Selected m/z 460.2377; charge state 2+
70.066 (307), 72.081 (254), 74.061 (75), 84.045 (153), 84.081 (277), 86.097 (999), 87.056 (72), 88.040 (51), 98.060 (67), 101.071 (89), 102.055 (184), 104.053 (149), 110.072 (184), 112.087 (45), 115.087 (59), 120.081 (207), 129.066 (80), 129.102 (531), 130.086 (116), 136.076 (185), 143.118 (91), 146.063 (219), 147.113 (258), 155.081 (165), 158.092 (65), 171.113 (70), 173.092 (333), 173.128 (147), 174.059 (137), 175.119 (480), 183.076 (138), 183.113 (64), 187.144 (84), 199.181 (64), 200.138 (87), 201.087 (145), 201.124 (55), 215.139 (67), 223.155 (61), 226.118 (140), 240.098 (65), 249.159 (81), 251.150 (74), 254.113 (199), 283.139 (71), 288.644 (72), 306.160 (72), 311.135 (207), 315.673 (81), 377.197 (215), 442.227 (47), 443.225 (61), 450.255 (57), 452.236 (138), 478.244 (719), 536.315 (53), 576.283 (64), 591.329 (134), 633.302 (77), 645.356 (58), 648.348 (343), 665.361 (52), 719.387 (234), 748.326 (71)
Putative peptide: EAAGLTAMR
Estimated probability: 99%
Modified residues: none; Formula: C37H66N12O13S; Share of listed intensity explained: 54%; Protein: Actin-related protein 2/3 complex subunit (100118079, A0A7M7M205); Organism: Nasonia vitripennis; Precursor neutral mass: 918.461 Da
Assignments:
mz,ion
86.10,immonium L/I
478.24,y4
175.12,y1
648.35,y6
173.09,a2
719.39,y7
377.20,y3
311.14,b4-H2O
254.11,b3-H2O
102.06,a1
84.05,immonium E-H2O
104.05,immonium M
201.09,b2
183.08,b2-H2O
591.33,y5
143.12,internal-GL-CO
101.07,internal-AG-CO
187.14,internal-LT-CO
315.67,y6-H2O²⁺
129.07,internal-AG
74.06,immonium T
306.16,y2
171.11,internal-GL
215.14,internal-LT
158.09,y1-NH3
442.23,b5
112.09,immonium R-NH3

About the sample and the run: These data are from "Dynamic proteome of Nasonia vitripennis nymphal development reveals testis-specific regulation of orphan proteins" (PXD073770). Taxon: Nasonia vitripennis. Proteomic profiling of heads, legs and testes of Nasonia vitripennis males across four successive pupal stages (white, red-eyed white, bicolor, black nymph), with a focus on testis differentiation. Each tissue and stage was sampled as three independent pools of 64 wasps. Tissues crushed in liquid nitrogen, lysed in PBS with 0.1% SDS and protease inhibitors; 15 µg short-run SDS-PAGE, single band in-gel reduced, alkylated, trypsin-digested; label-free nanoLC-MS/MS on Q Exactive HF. Digestion protease: trypsin. The measurements were made on Q Exactive HF.